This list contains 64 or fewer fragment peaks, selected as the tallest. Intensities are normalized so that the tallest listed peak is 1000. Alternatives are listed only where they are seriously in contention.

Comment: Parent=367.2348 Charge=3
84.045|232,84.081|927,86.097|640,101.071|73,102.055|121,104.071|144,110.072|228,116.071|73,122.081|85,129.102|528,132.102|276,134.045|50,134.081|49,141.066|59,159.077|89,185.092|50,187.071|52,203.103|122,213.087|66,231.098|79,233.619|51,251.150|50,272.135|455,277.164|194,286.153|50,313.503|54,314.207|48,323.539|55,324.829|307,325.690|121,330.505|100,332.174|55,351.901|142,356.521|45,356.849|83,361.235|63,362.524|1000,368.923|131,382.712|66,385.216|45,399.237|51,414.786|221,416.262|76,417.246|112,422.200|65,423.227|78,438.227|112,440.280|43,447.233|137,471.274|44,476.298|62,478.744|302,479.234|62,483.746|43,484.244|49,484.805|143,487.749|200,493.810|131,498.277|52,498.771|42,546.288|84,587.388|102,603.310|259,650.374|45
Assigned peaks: 132.102 y1 +L | 587.388 y5 | 414.786 y7++ +LK | 272.135 b2 +RD | 385.216 b3 +L | 484.805 b8++ | 440.280 b7-H2O++ | 361.235 parent-H2O+++ | 84.045 immonium Q-NH3 | 84.081 immonium K-NH3 | 86.097 immonium L/I | 101.071 immonium Q
Call: RDLKKKQAL
Estimated probability: 95%
Close rivals: none
Elemental formula: C48H90N16O13
Calculated mass: 1098.6873 Da
Matched intensity: 34%
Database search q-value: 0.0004
Protein match: Leucine--tRNA ligase, cytoplasmic (LARS1, Q9P2J5)
Neutral mass: 1098.683 Da

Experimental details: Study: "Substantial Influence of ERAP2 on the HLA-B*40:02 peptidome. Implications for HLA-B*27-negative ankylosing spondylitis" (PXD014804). The sample comes from Homo sapiens. Sample details: strain: HMy2.C1R transfected with HLA-B*40:02; material: B lymphoblastoid cells; extract: HLA class I-bound peptides (W6/32 immunoaffinity, acid elution). The spectra come from peptides that were not subjected to protease digestion. The instrument in this experiment was Q Exactive; ions were fragmented by HCD.